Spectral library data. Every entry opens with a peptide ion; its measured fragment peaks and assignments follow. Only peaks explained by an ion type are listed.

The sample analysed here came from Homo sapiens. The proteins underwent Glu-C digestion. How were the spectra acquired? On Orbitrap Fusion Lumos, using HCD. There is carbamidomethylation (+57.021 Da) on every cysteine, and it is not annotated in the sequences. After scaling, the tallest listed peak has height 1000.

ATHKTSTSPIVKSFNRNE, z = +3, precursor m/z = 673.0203
766.348 1000 [y6], 894.443 656 [y7], 790.408 581 [y14^2+], 615.994 408 [y16^3+ iso1], 854.456 392 [y15^2+],
667.351 385 [p-NH3^3+], 993.512 348 [y8], 615.659 322 [y16^3+], 447.727 289 [y7^2+], 667.018 281 [p-H2O^3+],
679.316 225 [y5], 456.233 210 [b9^2+], 110.071 209 [H immonium], 310.151 198 [b3], 512.775 184 [b10^2+],
1024.539 180 [b10], 447.228 179 [b9-H2O^2+], 266.161 175 [internal HK], 739.884 162 [y13^2+], 602.328 157 [y10^2+],
438.246 142 [b4], 497.260 130 [y8^2+], 1203.648 124 [y10], 292.141 112 [b3-H2O], 1123.612 112 [b11],
228.171 105 [internal VK], 814.405 104 [b8], 1106.598 84 [y9], 532.248 69 [y4], 211.144 68 [internal PI],
649.676 65 [y17^3+ iso1], 562.310 64 [b11^2+], 796.394 63 [b8-H2O], 539.295 61 [b5], 183.149 54 [internal PI-CO],
845.947 48 [y15-NH3^2+], 922.988 47 [y16^2+], 148.060 47 [y1], 645.845 47 [y11^2+], 407.706 47 [b8^2+],
438.722 44 [y7-H2O^2+], 649.341 41 [y17^3+], 781.405 40 [y14-H2O^2+], 504.272 40 [b10-H2O^2+ iso1], 503.771 39 [b10-H2O^2+]
Estimated probability: 0.99

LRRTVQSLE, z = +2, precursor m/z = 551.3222
86.097 1000 [L/I immonium], 824.482 935 [b7-NH3], 477.801 925 [b8^2+], 542.323 878 [p-H2O^2+], 148.062 815 [y1],
737.449 681 [b6-NH3], 421.259 620 [b7^2+], 261.147 422 [y2], 609.390 397 [b5-NH3], 377.742 376 [b6^2+],
412.746 359 [b7-NH3^2+], 201.125 340 [internal TV], 173.130 319 [internal TV-CO], 937.567 304 [b8-NH3], 832.461 266 [y7],
369.229 229 [b6-NH3^2+], 101.072 181 [Q immonium], 102.056 162 [E immonium], 253.168 155 [b2-NH3], 84.045 154 [E-H2O immonium],
494.785 131 [y8^2+], 130.051 130 [y1-H2O], 412.253 124 [b7-H2O^2+], 348.180 122 [y3], 469.289 113 [b8-NH3^2+],
313.712 111 [b5^2+], 426.298 106 [b3], 270.195 95 [b2], 476.240 89 [y4], 626.416 83 [b5],
458.229 78 [y4-H2O]
Estimated probability: 0.99

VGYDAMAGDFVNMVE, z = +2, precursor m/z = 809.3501
247.129 1000 [y2], 104.053 821 [M immonium], 148.061 770 [y1], 1241.533 691 [b12 iso1], 1028.422 656 [b10 iso1],
1027.419 595 [b10], 880.351 469 [b9], 120.081 462 [F immonium], 1240.529 455 [b12], 1127.490 393 [b11 iso1],
1126.488 373 [b11], 345.160 368 [internal VNM], 136.076 357 [Y immonium], 203.121 326 [internal MV-CO], 246.091 295 [internal NM],
129.102 258 [a2], 637.266 212 [b6], 214.119 207 [internal VN], 1223.514 205 [b12-NH3], 407.157 201 [internal GYDA],
231.117 198 [internal MV], 708.303 194 [b7], 506.226 184 [b5], 130.050 181 [y1-H2O], 435.188 176 [b4],
361.188 175 [internal FVN], 218.096 166 [internal NM-CO], 336.120 143 [internal GYD], 1009.410 125 [b10-H2O], 862.339 120 [b9-H2O],
1371.573 120 [b13], 488.215 111 [b5-H2O], 229.119 107 [y2-H2O], 1109.483 104 [b11-H2O iso1], 320.124 103 [internal GDF],
419.192 88 [internal GDFV], 1108.475 87 [b11-H2O], 247.144 83 [internal FV], 274.122 83 [internal AMA], 690.293 80 [b7-H2O],
391.162 79 [internal AGDF]
Estimated probability: 0.99

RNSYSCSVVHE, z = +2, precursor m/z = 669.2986
1053.477 1000 [b9], 285.120 959 [y2], 1025.482 530 [a9], 110.071 502 [H immonium], 954.410 415 [b8],
926.414 206 [a8], 595.773 196 [b10^2+], 384.188 152 [y3], 855.341 145 [b7], 660.792 112 [p-NH3^2+],
267.109 101 [y2-H2O], 837.331 71 [b7-H2O], 660.295 60 [p-H2O^2+], 468.704 50 [b8-H2O^2+], 1036.456 46 [b9-NH3],
768.309 42 [b6], 937.387 25 [b8-NH3], 428.175 23 [b7^2+]
Estimated probability: 0.99